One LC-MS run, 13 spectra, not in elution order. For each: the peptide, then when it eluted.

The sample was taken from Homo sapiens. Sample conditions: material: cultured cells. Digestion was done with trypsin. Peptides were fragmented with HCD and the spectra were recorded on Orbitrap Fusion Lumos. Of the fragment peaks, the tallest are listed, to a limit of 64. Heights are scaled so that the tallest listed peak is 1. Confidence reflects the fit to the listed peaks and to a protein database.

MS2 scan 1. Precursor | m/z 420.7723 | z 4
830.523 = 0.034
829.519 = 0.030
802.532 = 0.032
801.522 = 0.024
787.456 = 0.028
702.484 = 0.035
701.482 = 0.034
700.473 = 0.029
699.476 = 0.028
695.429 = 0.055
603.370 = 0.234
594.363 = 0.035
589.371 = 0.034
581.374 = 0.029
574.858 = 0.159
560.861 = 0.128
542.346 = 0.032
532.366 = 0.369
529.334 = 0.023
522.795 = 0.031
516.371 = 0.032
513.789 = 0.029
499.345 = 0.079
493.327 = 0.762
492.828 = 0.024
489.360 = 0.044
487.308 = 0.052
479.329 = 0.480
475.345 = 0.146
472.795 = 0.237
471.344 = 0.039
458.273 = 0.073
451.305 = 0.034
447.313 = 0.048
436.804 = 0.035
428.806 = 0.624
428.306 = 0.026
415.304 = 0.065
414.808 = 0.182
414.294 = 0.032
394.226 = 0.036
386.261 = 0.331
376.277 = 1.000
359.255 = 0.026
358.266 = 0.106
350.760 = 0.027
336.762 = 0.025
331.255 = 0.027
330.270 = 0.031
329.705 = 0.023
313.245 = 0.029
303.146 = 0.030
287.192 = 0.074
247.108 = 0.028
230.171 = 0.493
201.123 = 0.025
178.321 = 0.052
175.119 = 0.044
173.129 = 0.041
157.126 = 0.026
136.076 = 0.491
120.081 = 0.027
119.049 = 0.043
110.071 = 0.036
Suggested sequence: (+229.16)-GVLK(+229.16)EYGVK(+229.16) [99%]
Assignments: 136.076 (immonium Y); 230.171 (tag ion); 287.192 (b1); 358.266 (a2); 376.277 (y1); 386.261 (b2); 428.806 (b4++); 475.345 (y2); 487.308 (internal K(+229.16)E); 493.327 (b5++); 499.345 (b3); 532.366 (y3); 574.858 (b6++); 594.363 (b7-H2O++); 603.370 (b7++); 695.429 (y4)
Elution time: 44.6 minutes

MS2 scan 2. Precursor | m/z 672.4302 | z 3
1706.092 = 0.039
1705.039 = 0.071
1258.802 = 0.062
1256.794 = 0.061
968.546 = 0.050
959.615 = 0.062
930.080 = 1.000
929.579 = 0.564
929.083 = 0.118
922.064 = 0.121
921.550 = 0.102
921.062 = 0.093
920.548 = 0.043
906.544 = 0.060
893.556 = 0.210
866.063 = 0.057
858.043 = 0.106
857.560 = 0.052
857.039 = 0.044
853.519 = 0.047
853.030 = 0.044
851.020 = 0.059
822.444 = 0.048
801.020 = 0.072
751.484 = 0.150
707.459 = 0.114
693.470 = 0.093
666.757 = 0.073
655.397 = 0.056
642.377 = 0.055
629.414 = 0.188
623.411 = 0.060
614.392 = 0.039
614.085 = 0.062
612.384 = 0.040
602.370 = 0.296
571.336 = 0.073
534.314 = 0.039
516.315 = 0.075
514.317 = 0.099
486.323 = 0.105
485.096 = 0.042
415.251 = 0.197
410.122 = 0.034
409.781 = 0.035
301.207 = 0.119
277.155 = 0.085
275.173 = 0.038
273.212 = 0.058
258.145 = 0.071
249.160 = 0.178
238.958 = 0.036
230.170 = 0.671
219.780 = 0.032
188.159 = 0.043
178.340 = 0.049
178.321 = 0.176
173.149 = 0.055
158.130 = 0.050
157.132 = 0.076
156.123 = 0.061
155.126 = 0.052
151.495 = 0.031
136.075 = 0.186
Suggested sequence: (+229.16)-ANVGAGK(+229.16)K(+229.16)PK(+229.16)E [99%]
Assignments: 230.170 (tag ion); 273.212 (a1); 301.207 (b1); 415.251 (b2); 486.323 (a3); 514.317 (b3); 571.336 (b4); 602.370 (y3); 642.377 (b5); 666.757 (precursor-NH3+++); 707.459 (b8++); 751.484 (y8++); 801.020 (y9++); 858.043 (y10++)
Elution time: 28.1 minutes

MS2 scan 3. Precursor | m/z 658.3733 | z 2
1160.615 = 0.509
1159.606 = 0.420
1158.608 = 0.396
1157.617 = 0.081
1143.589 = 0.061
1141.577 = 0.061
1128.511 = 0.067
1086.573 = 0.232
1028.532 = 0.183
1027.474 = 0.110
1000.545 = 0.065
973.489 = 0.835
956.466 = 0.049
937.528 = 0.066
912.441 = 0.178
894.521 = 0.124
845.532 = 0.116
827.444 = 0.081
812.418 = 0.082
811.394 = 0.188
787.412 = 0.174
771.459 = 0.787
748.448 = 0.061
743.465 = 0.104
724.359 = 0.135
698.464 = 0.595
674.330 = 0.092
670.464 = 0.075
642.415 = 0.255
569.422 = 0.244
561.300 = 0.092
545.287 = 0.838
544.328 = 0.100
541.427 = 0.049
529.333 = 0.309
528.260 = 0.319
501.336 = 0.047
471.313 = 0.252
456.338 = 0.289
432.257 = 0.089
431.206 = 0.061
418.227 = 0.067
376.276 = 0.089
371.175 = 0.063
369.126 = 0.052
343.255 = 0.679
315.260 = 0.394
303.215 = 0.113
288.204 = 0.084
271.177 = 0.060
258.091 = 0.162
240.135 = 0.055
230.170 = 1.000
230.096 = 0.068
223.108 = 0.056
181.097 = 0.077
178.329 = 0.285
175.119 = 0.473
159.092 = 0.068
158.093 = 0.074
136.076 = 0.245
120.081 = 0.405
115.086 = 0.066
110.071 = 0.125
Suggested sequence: (+229.16)-IWLEPC(+57.02)IR [99%]
Assignments: 158.093 (y1-NH3); 159.092 (immonium W); 175.119 (y1); 230.096 (internal PC(+57.02)-CO); 230.170 (tag ion); 258.091 (internal PC(+57.02)); 271.177 (y2-NH3); 288.204 (y2); 315.260 (a1); 343.255 (b1); 371.175 (internal PC(+57.02)I); 431.206 (y3-NH3); 501.336 (a2); 528.260 (y4-NH3); 529.333 (b2); 545.287 (y4); 642.415 (b3); 674.330 (y5); 743.465 (a4); 771.459 (b4); 787.412 (y6); 956.466 (y7-NH3); 973.489 (y7); 1000.545 (a6); 1028.532 (b6)
Elution time: 67.4 minutes

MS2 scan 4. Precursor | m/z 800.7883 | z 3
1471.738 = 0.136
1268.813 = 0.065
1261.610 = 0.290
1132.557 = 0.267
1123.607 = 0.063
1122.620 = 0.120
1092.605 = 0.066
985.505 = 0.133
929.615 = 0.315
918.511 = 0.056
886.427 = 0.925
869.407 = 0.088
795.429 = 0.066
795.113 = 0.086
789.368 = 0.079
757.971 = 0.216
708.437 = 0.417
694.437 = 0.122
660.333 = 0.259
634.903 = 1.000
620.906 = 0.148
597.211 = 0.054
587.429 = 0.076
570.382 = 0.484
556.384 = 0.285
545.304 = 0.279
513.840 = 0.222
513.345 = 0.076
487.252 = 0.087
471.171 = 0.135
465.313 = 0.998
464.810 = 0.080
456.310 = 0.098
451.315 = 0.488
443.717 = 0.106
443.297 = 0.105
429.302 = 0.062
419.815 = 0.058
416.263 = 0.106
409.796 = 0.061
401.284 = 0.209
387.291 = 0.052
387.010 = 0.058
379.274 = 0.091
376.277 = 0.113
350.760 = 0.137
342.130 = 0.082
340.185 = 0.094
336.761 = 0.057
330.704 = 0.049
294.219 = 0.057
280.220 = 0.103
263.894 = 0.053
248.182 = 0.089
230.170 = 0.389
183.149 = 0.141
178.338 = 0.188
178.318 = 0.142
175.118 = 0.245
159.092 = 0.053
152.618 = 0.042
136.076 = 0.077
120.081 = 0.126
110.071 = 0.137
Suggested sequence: (+229.16)-K(+229.16)LTQPIEFVPEDEIQR [99%]
Assignments: 120.081 (immonium F); 175.118 (y1); 230.170 (tag ion); 294.219 (b1++); 340.185 (internal PIE); 342.130 (internal PED); 350.760 (b2++); 401.284 (b3++); 416.263 (y3); 443.717 (y7++); 456.310 (b4-H2O++); 465.313 (b4++); 471.171 (internal PEDE); 487.252 (internal PIEF); 513.840 (b5++); 545.304 (y4); 570.382 (b6++); 587.429 (b1); 634.903 (b7++); 660.333 (y5); 708.437 (b8++); 757.971 (b9++); 789.368 (y6); 795.113 (precursor-NH3+++); 869.407 (y7-NH3); 886.427 (y7); 929.615 (b4); 985.505 (y8); 1132.557 (y9); 1261.610 (y10); 1471.738 (y12)
Elution time: 64.3 minutes

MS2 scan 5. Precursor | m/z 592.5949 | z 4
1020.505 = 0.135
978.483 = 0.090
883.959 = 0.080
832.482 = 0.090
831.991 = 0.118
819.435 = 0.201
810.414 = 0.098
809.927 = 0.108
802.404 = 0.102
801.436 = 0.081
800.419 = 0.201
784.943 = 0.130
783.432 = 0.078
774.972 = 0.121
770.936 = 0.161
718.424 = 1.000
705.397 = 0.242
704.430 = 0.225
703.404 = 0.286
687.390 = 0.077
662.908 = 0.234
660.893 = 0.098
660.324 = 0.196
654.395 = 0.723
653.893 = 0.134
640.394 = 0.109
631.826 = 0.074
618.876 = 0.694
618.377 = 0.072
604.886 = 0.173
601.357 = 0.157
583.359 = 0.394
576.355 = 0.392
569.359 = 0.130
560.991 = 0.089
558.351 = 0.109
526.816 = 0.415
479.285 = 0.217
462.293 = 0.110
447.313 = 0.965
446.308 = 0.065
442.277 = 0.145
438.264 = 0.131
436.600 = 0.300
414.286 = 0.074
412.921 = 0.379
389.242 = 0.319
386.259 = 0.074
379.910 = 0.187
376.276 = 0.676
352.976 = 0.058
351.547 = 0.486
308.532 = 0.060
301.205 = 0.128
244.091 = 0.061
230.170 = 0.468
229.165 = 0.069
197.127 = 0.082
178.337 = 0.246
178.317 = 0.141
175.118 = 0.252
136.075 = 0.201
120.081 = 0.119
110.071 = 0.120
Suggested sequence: (+229.16)-AHQK(+229.16)ELAAQLNEEAK(+229.16) [99%]
Assignments: 110.071 (immonium H); 230.170 (tag ion); 244.091 (internal NE); 301.205 (b1); 308.532 (b4+++); 351.547 (b5+++); 376.276 (y1); 389.242 (b6+++); 412.921 (b7+++); 436.600 (b8+++); 438.264 (b2); 447.313 (y2); 462.293 (b4++); 479.285 (b9+++); 526.816 (b5++); 576.355 (y3); 583.359 (b6++); 601.357 (y12+++); 618.876 (b7++); 654.395 (b8++); 687.390 (y4-H2O); 705.397 (y4); 718.424 (b9++); 774.972 (b10++); 801.436 (y5-H2O); 819.435 (y5); 831.991 (b11++)
Elution time: 35.7 minutes

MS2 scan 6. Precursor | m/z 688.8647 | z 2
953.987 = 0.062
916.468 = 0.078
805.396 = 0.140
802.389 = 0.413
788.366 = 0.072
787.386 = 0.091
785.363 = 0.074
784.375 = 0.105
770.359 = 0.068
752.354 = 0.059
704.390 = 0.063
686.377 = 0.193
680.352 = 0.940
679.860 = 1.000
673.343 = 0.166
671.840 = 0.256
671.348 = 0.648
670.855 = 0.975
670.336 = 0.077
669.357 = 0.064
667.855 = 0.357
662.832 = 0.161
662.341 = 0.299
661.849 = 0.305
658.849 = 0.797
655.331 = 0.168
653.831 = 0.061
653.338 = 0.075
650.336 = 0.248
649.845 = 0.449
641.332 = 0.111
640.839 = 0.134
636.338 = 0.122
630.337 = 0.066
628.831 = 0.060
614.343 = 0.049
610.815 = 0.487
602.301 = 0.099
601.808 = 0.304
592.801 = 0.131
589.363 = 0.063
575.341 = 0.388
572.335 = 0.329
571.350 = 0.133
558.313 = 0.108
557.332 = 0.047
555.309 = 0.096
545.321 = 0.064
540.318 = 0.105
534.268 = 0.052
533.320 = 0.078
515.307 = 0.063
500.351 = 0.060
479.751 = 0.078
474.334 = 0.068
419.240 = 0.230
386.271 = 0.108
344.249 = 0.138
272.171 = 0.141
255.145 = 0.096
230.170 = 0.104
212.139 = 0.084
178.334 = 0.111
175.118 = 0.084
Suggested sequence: (+229.16)-RADDDRFPR [99%]
Assignments: 175.118 (y1); 230.170 (tag ion); 255.145 (y2-NH3); 272.171 (y2); 386.271 (b1); 419.240 (y3); 479.751 (b6++); 555.309 (b3-NH3); 557.332 (y4-H2O); 558.313 (y4-NH3); 572.335 (b3); 575.341 (y4); 592.801 (b8-H2O++); 601.808 (b8++); 669.357 (b4-H2O); 670.336 (b4-NH3); 673.343 (y5-NH3); 679.860 (precursor-H2O++); 680.352 (precursor-NH3++); 784.375 (b5-H2O); 785.363 (b5-NH3); 787.386 (y6-H2O); 788.366 (y6-NH3); 802.389 (b5); 805.396 (y6)
Elution time: 19.8 minutes

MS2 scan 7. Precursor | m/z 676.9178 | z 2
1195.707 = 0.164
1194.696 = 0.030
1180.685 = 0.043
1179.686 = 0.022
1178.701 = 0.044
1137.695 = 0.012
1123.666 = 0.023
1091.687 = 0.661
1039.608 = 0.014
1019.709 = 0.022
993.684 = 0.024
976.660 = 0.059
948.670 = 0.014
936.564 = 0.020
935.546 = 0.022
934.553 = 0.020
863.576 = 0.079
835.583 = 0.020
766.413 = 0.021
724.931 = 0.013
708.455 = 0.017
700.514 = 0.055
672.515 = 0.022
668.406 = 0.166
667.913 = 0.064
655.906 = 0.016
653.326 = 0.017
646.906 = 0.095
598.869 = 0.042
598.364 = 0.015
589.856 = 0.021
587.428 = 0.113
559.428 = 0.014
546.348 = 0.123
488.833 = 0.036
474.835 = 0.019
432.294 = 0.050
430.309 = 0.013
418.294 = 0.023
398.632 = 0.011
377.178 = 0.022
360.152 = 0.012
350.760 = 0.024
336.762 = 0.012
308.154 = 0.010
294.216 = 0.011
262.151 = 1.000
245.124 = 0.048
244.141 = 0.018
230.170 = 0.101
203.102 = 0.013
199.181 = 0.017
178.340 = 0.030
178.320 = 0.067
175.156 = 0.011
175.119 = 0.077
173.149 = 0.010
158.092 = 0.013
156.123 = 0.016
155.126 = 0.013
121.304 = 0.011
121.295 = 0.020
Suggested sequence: (+229.16)-K(+229.16)LYIDSR [99%]
Assignments: 158.092 (y1-NH3); 175.119 (y1); 230.170 (tag ion); 244.141 (y2-H2O); 245.124 (y2-NH3); 262.151 (y2); 360.152 (y3-NH3); 377.178 (y3); 488.833 (b4++); 546.348 (b5++); 559.428 (a1); 587.428 (b1); 653.326 (y5); 667.913 (precursor-H2O++); 668.406 (precursor-NH3++); 672.515 (a2); 700.514 (b2); 766.413 (y6); 835.583 (a3); 863.576 (b3); 948.670 (a4); 976.660 (b4); 1091.687 (b5)
Elution time: 33.9 minutes

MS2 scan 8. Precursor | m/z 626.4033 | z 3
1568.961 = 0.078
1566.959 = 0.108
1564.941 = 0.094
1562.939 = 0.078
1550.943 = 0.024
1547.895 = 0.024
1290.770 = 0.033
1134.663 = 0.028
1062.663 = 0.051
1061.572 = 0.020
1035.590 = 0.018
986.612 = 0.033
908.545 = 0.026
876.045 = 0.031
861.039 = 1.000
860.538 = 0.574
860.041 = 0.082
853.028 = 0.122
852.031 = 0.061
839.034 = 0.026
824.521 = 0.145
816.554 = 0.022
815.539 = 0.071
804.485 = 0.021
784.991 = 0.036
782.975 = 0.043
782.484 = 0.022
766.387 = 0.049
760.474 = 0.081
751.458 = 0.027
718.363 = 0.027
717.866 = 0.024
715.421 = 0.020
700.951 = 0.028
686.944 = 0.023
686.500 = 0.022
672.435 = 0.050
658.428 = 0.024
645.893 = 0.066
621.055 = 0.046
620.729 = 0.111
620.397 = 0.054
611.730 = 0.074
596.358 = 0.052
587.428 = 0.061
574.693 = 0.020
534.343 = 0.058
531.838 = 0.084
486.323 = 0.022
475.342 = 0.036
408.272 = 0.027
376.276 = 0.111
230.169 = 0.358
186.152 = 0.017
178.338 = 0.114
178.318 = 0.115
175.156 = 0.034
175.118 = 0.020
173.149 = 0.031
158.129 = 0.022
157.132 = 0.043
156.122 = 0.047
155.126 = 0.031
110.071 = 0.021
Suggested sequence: (+229.16)-K(+229.16)VEGNK(+229.16)GTK(+229.16) [99%]
Assignments: 230.169 (tag ion); 376.276 (y1); 408.272 (b3++); 531.838 (y6++); 534.343 (y3); 587.428 (b1); 596.358 (y7++); 620.397 (precursor-H2O+++); 620.729 (precursor-NH3+++); 645.893 (y8++); 672.435 (b6++); 686.500 (b2); 700.951 (b7++); 751.458 (b8++); 815.539 (b3); 986.612 (b5); 1062.663 (y6); 1290.770 (y8)
Elution time: 24.8 minutes

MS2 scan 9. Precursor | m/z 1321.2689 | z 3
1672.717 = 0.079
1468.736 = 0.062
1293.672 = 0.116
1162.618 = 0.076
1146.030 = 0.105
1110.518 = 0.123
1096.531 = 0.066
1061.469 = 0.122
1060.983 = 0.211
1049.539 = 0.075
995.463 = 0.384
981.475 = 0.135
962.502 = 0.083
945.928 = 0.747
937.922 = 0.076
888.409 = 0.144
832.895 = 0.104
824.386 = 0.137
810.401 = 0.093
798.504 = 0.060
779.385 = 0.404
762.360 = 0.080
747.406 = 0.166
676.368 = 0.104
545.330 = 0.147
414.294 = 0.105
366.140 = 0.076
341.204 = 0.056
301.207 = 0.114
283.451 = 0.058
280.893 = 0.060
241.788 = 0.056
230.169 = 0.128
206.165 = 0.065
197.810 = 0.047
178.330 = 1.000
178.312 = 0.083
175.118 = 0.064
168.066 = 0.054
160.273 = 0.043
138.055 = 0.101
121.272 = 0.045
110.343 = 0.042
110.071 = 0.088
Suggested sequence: (+229.16)-AIMMASQSLMC(+57.02)GHQDVMVAGGMESMSNVPYVMNR [99%]
Assignments: 110.071 (immonium H); 175.118 (y1); 230.169 (tag ion); 301.207 (b1); 414.294 (b2); 545.330 (b3); 676.368 (b4); 747.406 (b5); 762.360 (y6-NH3); 779.385 (y6); 824.386 (b13++); 888.409 (b14++); 945.928 (b15++); 962.502 (b7); 995.463 (b16++); 1049.539 (b8); 1060.983 (b17++); 1110.518 (b18++); 1146.030 (b19++); 1162.618 (b9); 1293.672 (b10)
Elution time: 90.8 minutes

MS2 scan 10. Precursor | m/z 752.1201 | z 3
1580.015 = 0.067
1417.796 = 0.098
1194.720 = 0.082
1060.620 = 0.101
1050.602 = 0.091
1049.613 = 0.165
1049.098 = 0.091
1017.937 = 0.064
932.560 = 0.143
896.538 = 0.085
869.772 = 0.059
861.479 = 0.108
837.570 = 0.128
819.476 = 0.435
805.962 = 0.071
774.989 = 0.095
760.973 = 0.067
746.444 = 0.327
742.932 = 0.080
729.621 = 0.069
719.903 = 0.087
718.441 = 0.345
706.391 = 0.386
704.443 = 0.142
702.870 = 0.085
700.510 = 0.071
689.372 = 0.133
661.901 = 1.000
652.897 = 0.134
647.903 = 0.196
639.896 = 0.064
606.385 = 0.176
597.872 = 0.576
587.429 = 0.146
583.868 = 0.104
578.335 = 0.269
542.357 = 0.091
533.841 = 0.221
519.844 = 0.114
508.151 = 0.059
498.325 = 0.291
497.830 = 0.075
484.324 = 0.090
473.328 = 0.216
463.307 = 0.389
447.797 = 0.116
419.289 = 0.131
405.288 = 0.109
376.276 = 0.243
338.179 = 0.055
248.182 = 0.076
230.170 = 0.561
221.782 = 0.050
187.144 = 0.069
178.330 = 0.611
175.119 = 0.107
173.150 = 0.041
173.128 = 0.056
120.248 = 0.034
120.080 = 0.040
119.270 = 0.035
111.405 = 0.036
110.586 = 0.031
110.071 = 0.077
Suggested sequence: (+229.16)-K(+229.16)LHGTAQQLLQDSK(+229.16) [99%]
Assignments: 110.071 (immonium H); 230.170 (tag ion); 376.276 (y1); 419.289 (b3++); 447.797 (b4++); 463.307 (y2); 498.325 (b5++); 533.841 (b6++); 578.335 (y3); 587.429 (b1); 597.872 (b7++); 652.897 (b8-H2O++); 661.901 (b8++); 689.372 (y4-NH3); 700.510 (b2); 706.391 (y4); 718.441 (b9++); 746.444 (precursor-NH3+++); 774.989 (b10++); 819.476 (y5); 837.570 (b3); 932.560 (y6); 1060.620 (y7); 1417.796 (y11)
Elution time: 41.6 minutes

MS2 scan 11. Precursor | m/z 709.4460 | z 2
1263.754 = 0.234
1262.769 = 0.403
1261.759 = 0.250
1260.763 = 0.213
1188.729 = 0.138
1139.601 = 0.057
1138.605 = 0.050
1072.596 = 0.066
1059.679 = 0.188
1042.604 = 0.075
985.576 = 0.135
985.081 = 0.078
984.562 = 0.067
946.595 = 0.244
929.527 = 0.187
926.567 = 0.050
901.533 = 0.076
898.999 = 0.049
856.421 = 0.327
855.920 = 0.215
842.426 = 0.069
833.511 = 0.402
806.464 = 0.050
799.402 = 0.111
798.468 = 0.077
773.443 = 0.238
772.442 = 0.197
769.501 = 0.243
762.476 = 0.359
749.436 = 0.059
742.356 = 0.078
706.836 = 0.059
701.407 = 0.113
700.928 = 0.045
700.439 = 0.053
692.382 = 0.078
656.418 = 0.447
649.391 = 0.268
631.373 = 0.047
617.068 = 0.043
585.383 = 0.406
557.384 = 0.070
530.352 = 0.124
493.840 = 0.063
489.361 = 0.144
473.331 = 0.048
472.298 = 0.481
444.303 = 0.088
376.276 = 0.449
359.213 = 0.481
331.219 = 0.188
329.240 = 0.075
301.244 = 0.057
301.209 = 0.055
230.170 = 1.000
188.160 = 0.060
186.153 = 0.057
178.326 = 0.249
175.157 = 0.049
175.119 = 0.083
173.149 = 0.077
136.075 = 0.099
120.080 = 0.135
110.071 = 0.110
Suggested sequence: (+229.16)-ELLALC(+57.02)LK(+229.16) [99%]
Assignments: 230.170 (tag ion); 331.219 (a1); 359.213 (b1); 376.276 (y1); 444.303 (a2); 472.298 (b2); 489.361 (y2); 557.384 (a3); 585.383 (b3); 649.391 (y3); 656.418 (b4); 700.439 (precursor-H2O++); 700.928 (precursor-NH3++); 762.476 (y4); 769.501 (b5); 833.511 (y5); 901.533 (a6); 929.527 (b6); 946.595 (y6); 1059.679 (y7)
Elution time: 74.7 minutes

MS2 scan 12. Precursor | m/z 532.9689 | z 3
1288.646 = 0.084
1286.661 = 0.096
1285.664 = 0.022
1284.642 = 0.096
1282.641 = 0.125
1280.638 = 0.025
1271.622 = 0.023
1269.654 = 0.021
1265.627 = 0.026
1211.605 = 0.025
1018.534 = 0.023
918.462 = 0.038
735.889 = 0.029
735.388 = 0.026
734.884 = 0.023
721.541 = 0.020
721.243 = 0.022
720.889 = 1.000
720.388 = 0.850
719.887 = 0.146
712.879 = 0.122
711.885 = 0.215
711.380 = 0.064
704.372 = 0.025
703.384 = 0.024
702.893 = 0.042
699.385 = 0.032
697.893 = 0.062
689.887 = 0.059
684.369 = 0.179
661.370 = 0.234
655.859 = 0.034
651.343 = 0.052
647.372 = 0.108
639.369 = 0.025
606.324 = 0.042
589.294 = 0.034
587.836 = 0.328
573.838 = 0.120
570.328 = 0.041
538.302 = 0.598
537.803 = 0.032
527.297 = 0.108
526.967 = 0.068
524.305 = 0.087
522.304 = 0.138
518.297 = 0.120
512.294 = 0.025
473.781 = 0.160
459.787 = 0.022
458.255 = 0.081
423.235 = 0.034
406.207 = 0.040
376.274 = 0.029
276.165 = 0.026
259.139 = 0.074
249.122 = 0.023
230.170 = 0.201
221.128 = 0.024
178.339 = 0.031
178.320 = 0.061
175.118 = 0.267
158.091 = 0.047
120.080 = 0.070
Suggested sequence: (+229.16)-GGNMK(+229.16)EVFTR [99%]
Assignments: 120.080 (immonium F); 158.091 (y1-NH3); 175.118 (y1); 230.170 (tag ion); 259.139 (y2-NH3); 276.165 (y2); 406.207 (y3-NH3); 423.235 (y3); 458.255 (b3); 473.781 (b5++); 522.304 (y4); 526.967 (precursor-H2O+++); 527.297 (precursor-NH3+++); 538.302 (b6++); 570.328 (y7++); 587.836 (b7++); 589.294 (b4); 651.343 (y5); 655.859 (y9++); 661.370 (b8++); 702.893 (b9-H2O++); 703.384 (b9-NH3++); 711.885 (b9++)
Elution time: 37.8 minutes

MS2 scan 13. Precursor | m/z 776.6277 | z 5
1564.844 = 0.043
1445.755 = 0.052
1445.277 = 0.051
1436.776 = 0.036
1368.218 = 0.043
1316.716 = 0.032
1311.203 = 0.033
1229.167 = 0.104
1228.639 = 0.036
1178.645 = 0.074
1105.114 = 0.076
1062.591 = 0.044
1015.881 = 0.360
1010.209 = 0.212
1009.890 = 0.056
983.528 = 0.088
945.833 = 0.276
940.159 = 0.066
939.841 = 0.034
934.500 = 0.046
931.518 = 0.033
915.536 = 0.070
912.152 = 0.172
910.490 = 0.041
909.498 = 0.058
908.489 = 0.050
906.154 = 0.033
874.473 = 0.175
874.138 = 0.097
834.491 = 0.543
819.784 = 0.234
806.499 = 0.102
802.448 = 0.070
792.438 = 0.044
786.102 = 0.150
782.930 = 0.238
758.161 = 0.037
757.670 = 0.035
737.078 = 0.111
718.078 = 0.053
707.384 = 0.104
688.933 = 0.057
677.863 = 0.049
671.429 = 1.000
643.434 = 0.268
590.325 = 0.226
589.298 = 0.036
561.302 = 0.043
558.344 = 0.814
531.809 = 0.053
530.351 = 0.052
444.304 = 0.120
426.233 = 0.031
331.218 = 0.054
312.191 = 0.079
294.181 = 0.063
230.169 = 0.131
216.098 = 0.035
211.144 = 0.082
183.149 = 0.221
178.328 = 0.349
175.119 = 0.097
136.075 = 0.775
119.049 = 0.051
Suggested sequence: (+229.16)-TINLYPLTNYTFGTK(+229.16)EPLYEK(+229.16)DSSVAAR [99%]
Assignments: 136.075 (immonium Y); 175.119 (y1); 183.149 (internal PL-CO); 211.144 (internal PL); 216.098 (internal TN); 230.169 (tag ion); 294.181 (internal PLT-H2O); 312.191 (internal PLT); 331.218 (b1); 426.233 (internal PLTN); 444.304 (b2); 530.351 (a3); 531.809 (y8++); 558.344 (b3); 589.298 (internal PLTNY); 590.325 (y6); 643.434 (a4); 671.429 (b4); 677.863 (y10++); 718.078 (y15+++); 737.078 (y16+++); 782.930 (y12++); 786.102 (y17+++); 806.499 (a5); 819.784 (y18+++); 834.491 (b5); 874.138 (y19+++); 874.473 (y19+++ M+1); 912.152 (y20+++); 945.833 (y21+++); 983.528 (y22+++); 1015.881 (y23+++); 1105.114 (y16++); 1178.645 (y17++); 1229.167 (y18++); 1564.844 (y12)
Elution time: 80.5 minutes